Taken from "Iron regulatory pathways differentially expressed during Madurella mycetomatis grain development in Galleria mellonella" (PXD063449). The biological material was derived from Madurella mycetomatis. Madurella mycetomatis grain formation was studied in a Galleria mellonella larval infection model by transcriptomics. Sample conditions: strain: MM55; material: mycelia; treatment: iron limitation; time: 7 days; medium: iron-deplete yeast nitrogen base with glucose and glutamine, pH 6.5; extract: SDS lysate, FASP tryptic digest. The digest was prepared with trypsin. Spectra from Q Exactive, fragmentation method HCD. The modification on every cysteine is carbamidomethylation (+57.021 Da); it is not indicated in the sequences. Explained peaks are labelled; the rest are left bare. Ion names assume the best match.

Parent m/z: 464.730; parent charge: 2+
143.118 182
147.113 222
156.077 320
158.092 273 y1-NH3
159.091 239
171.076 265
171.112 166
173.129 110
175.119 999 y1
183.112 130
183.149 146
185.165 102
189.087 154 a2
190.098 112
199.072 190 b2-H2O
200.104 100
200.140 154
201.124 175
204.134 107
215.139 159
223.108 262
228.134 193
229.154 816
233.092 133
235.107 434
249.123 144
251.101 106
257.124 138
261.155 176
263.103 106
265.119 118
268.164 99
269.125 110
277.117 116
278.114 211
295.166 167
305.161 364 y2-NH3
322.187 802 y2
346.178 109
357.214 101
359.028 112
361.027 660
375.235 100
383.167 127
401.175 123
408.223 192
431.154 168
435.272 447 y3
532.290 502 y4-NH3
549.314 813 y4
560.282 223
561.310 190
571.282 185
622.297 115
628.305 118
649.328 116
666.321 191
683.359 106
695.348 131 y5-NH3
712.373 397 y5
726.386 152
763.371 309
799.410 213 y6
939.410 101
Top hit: ESYNIFR
Conf.: 0.99
Other contenders: none
Bonds covered: 6 of 6
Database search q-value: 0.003
Taxon: Madurella mycetomatis
Order not shown by the fragments: none